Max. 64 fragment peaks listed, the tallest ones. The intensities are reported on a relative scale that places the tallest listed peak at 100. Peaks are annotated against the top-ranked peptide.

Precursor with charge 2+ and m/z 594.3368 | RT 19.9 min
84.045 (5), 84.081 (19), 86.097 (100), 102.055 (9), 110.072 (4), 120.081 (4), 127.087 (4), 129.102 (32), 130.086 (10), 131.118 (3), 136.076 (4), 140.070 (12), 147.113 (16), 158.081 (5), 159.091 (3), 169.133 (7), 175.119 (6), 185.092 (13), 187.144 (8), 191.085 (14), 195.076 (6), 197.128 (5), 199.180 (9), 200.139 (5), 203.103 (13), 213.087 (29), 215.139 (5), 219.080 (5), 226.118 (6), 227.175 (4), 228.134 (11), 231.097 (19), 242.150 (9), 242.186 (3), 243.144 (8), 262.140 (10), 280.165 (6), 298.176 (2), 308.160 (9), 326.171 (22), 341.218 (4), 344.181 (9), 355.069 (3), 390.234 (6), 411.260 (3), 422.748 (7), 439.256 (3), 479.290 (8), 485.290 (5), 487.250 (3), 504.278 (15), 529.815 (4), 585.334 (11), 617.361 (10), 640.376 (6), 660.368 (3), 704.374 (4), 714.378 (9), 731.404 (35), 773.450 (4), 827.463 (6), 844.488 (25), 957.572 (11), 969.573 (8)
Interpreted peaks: 147.113 y1, 262.140 y2, 390.234 y3, 504.278 y4, 617.361 y5, 731.404 y6, 844.488 y7, 422.748 y7^2, 957.572 y8, 479.290 y8^2, 529.815 y9^2, 231.097 b2, 344.181 b3, 129.102 y1-18, 130.086 y1-17, 487.250 y4-17, 714.378 y6-17, 827.463 y7-17, 213.087 b2-18, 326.171 b3-18, 439.256 b4-18, 102.055 a1, 203.103 a2, 585.334 precursor-18^2, 187.144 int(TL-28), 197.128 int(TL-18), 199.180 int(LL-28), 200.139 int(LN-28), 215.139 int(TL), 227.175 int(LL), 228.134 int(LN), 243.144 int(NK), 341.218 int(LLN), 84.045 Imm-E-18, 84.081 Imm-K-17, 86.097 Imm-L/I
Ranking:
#1 ETLLNINKDK, 99%
Mass error: +2.8 ppm; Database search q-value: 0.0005; From protein: Peptidase M16 domain protein (Cthe_0419, A3DCH8); Position in protein: 161-170; Protein's organism: Acetivibrio thermocellus; Precursor neutral mass: 1186.659 Da; Order not shown by the fragments: none

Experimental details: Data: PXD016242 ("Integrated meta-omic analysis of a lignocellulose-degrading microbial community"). Digested with trypsin. Fragment spectra were generated by HCD and measured on Q Exactive.